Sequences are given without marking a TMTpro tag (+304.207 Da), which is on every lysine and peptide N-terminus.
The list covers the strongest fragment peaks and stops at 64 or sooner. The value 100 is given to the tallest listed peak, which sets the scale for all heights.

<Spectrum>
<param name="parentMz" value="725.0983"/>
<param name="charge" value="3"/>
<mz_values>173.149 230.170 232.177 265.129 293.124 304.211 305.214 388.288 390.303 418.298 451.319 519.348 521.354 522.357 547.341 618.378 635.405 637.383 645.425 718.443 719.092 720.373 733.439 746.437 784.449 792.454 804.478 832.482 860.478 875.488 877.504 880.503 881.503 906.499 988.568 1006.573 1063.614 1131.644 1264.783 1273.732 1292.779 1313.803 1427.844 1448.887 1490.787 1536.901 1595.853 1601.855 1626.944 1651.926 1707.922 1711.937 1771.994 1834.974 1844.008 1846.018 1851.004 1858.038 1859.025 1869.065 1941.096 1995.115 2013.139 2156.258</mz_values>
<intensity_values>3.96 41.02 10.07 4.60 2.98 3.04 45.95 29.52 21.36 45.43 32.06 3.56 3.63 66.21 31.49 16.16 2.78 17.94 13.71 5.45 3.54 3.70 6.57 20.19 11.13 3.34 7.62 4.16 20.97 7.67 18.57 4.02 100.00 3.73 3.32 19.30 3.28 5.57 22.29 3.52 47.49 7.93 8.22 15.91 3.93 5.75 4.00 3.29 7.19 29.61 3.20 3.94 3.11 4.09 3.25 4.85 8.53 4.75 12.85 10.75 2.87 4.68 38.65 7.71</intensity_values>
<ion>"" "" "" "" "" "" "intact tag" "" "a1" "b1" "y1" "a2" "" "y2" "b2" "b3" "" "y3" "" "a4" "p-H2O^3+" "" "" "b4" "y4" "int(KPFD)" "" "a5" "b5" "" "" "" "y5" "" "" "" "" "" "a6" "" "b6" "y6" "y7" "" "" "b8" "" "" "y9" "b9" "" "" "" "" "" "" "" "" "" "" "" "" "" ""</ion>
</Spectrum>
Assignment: IEAQNKPFDAK [0.99]
Molecular formula: C80[13C]21H164N18[15N]6O27
Calculated monoisotopic mass: 2172.2724 Da
Precursor mass error: +0.3 ppm
Matched intensity: 63%
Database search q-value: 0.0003
Residues whose order the peaks leave open: none

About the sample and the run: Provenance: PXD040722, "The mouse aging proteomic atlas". The sample is from Mus musculus. The protease used was trypsin. Spectrometer: Orbitrap Fusion Lumos.